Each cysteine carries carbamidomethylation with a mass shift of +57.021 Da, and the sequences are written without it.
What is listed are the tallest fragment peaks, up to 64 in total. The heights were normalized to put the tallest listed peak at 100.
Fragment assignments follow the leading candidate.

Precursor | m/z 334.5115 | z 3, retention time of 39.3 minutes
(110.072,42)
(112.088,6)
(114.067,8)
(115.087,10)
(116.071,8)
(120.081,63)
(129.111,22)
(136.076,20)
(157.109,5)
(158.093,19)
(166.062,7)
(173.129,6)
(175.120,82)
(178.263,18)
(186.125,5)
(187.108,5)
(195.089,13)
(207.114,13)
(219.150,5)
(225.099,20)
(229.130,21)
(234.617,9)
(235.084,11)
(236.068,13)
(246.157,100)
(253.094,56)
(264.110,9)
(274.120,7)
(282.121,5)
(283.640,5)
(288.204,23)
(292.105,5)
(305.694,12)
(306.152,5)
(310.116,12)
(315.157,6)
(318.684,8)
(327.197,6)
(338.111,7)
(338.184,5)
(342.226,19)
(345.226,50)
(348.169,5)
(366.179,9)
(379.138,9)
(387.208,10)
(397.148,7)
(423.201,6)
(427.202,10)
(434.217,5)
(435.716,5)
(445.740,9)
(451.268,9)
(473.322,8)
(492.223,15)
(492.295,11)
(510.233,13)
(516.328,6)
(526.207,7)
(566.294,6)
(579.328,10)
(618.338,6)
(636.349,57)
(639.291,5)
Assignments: imm H = 110.072 | imm R-NH3 = 112.088 | imm F = 120.081 | y1-H2O = 157.109 | y1-NH3 = 158.093 | y1 = 175.120 | internal-HG = 195.089 | internal-DH-CO = 225.099 | y2-NH3 = 229.130 | y2 = 246.157 | internal-DH = 253.094 | internal-HGS-H2O = 264.110 | internal-HGS = 282.121 | internal-DHG = 310.116 | a3 = 338.184 | y3 = 345.226 | b3-H2O = 348.169 | b3 = 366.179 | y7 2+ = 387.208 | internal-DHGS = 397.148 | b4 = 423.201 | y8-H2O 2+ = 435.716 | b5-H2O = 492.223 | y4 = 492.295 | b5 = 510.233 | y5 = 579.328 | y6-H2O = 618.338 | y6 = 636.349 | b6-H2O = 639.291
Best candidate: IDHGSFVAR
Reliability: near certain, 99%
PTMs: none
Precursor mass error: +3.6 ppm
Matched intensity: 67%
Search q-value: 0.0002
From protein: Agmatinase protein (speB1, Q2K9W6)
Protein positions: 192-200
Organism: Rhizobium etli
Neutral mass: 1000.513 Da
Residues whose order the peaks leave open: I1-D2

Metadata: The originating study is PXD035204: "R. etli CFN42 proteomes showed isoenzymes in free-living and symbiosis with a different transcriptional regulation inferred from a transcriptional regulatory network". The biological source of the sample is Rhizobium etli CFN 42. Recorded for this sample: strain: CFN42; material: bacteroids from root nodules; setting: symbiosis with Phaseolus vulgaris; time: 18 days post-inoculation. Digestion was done with trypsin. Run on LTQ, fragmented with HCD.